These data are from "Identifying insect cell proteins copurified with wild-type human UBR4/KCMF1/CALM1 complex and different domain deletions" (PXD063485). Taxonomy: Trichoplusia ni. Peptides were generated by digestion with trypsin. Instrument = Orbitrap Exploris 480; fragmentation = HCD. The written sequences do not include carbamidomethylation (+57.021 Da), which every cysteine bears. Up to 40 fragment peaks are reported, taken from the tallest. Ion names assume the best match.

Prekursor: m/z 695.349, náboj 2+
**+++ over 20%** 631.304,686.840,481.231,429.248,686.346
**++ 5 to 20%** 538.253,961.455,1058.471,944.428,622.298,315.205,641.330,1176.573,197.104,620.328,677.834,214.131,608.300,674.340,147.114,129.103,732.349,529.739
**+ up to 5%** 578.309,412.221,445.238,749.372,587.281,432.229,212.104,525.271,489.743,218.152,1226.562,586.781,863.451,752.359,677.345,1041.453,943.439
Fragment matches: 129.103 [y1-H2O], 147.114 [y1], 197.104 [b2-NH3], 212.104 [internal NP], 214.131 [b2], 218.152 [y2], 315.205 [y3], 412.221 [y4-NH3], 429.248 [y4], 481.231 [b8²⁺], 529.739 [b9-NH3²⁺], 538.253 [b9²⁺], 586.781 [b10²⁺], 587.281 [b10²⁺+i], 620.328 [b5], 622.298 [b11²⁺], 641.330 [y6], 686.346 [parent-H2O²⁺], 686.840 [parent-NH3²⁺], 732.349 [b6-NH3], 749.372 [b6], 752.359 [y7-H2O], 943.439 [b8-H2O], 944.428 [b8-NH3], 961.455 [b8], 1058.471 [b9-NH3], 1176.573 [y10], 1226.562 [b11-NH3]
Proposed peptides:
- GRYSREPDNPAK | near certain, 99%
Elemental formula: C58H92N20O20
Bond coverage: 7 of 11
Protein match: Large ribosomal subunit protein uL22 (LOC113503318, A0A7E5WJV7)
Location: 2-13